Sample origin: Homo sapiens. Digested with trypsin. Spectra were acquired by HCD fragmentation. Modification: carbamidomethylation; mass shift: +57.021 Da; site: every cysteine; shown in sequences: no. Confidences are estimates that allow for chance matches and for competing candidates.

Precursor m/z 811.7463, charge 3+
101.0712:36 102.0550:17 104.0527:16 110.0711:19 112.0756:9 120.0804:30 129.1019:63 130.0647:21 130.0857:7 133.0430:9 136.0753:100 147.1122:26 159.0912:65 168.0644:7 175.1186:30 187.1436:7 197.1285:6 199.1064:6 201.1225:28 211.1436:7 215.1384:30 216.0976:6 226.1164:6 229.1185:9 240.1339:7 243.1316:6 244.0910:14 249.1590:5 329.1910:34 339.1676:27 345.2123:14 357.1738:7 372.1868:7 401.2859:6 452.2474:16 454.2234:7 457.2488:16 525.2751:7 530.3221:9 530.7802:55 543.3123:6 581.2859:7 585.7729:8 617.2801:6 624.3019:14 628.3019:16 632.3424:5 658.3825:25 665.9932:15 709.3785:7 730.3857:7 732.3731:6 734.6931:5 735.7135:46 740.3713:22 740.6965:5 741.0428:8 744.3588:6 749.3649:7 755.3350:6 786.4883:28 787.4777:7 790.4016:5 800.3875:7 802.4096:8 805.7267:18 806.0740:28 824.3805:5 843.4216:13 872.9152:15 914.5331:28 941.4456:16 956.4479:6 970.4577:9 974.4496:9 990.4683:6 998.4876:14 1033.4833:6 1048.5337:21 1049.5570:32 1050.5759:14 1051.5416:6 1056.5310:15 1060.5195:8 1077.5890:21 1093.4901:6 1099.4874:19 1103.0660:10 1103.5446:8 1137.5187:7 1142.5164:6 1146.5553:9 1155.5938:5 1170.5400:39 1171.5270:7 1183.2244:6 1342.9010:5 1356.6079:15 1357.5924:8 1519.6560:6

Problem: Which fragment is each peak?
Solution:
175.12: y1 +R
401.29: y3 +LL
530.32: y4 +E
658.38: y5 +Q
786.49: y6 +K
914.53: y7 +Q
1077.59: y8 +Y
632.34: y9(2+) +W
732.37: y11(2+) +EA
740.37: y17(3+)
970.46: b8
1099.49: b9 +E
1170.54: b10 +A
585.77: b10(2+)
1356.61: b11 +W
1519.66: b12 +Y
824.38: b13(2+) +Q
530.78: y8-NH3(2+)
805.73: parent-H2O(3+)
806.07: parent-NH3(3+)
101.07: immonium Q
102.06: immonium E
136.08: immonium Y
159.09: immonium W

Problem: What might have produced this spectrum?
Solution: VDQQRVEDEAWYQKQELLR
Confidence: 0.99